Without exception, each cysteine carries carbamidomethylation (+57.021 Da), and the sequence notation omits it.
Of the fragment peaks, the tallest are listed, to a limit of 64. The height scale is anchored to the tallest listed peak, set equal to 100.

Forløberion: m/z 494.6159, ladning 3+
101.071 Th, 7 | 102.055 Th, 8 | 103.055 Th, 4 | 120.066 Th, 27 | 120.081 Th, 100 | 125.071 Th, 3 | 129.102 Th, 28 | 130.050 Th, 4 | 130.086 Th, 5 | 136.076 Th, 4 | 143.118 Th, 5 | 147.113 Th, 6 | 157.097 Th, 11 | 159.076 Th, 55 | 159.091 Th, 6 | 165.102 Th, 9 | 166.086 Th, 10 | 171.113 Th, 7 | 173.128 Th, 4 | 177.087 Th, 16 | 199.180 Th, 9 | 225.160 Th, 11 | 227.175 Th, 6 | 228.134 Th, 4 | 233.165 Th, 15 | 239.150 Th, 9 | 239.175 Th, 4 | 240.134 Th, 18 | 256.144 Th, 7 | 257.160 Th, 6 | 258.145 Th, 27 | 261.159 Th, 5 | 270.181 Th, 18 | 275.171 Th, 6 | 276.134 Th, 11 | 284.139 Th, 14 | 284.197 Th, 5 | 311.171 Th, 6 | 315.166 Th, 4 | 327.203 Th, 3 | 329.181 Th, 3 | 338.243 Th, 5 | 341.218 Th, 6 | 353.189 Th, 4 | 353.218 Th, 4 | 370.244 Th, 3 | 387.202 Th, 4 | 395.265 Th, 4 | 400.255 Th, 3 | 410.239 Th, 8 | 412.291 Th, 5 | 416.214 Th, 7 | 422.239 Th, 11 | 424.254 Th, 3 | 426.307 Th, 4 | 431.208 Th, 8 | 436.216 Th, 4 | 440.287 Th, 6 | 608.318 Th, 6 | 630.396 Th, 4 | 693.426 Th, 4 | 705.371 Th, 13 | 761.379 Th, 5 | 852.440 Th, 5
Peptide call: LFQKIFPWFQK (0.99)
PTMs: none; Elemental formula: C77H108N16O14; Monoisotopic mass: 1480.8231 Da; Precursor mass error: +1.9 ppm; Share of listed intensity explained: 42%; Bonds covered: 7 of 10; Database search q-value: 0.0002; Neutral mass: 1480.826 Da; Order not shown by the fragments: L1-F2, Q3-I5
Fragment matches:
- 101.071: Imm-Q
- 120.081: Imm-F
- 129.102: y1-H2O
- 130.086: y1-NH3
- 147.113: y1
- 159.091: Imm-W
- 233.165: a2
- 257.160: y2-H2O
- 258.145: y2-NH3
- 261.159: b2
- 275.171: y2
- 353.189: y5++
- 370.244: internal QKI
- 422.239: y3
- 431.208: internal FPW
- 608.318: y4
- 630.396: b5
- 705.371: y5
- 852.440: y6

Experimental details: Organism(s): Synechococcus elongatus PCC 7942 = FACHB-805. Isolated thylakoid membranes digested in-solution with trypsin (Rapigest, ammonium bicarbonate), C18 StageTip desalting; nanoLC-MS/MS on a Q Exactive in data-dependent top-10 mode; label-free quantification in Progenesis QI. Conditions of this sample: strain: PCC 7942; material: isolated thylakoid membranes; genotype: wild type; medium: BG11; treatment: growth light (40 µmol photons m-2 s-1); time: 14 days. The peptides result from digestion with trypsin. Mass spectrometer: Q Exactive.